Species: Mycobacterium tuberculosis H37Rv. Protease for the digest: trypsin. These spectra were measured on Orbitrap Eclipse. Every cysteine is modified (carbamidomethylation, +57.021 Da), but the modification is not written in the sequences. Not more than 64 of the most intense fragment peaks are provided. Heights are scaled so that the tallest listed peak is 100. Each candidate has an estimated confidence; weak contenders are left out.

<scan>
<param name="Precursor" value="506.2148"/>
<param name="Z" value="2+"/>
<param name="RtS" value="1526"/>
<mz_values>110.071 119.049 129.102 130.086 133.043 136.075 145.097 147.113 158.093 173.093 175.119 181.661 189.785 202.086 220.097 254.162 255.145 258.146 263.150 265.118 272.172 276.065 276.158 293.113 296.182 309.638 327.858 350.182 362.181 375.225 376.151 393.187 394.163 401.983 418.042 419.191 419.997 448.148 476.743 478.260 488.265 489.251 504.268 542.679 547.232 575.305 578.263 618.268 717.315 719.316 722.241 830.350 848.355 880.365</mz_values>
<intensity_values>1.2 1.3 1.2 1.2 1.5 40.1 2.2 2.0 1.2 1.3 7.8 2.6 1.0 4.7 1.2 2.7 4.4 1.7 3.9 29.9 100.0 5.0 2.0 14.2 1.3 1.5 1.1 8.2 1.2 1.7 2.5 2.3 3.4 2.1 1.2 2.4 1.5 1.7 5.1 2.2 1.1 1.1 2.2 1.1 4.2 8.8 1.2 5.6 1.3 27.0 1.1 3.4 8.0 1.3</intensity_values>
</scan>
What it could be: {"YETACDPR": "99%"}
Monoisotopic mass: 1010.4127 Da | Mass error: +2.3 ppm | Bonds covered: 6 of 7 | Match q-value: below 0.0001 | Source protein: Phospho-2-dehydro-3-deoxyheptonate aldolase AroG (aroG, O53512) | Residues: 436-443 | Observed mass: 1010.415 Da | Stretches of unproven order: C5-D6
Ions assigned:
  272.17 y2
  136.08 Y immonium
  265.12 a2
  719.32 y6
  293.11 b2
  848.36 y7
  175.12 y1
  618.27 y5
  276.07 internal-CD
  255.15 y2-NH3
  547.23 y4
  394.16 b3
  830.35 y7-H2O
  254.16 y2-H2O
  376.15 b3-H2O
  145.10 internal-TA-CO
  448.15 internal-TACD
  133.04 C(cam) immonium
  309.64 y5^2
  173.09 internal-TA
  158.09 y1-NH3
  722.24 b6-H2O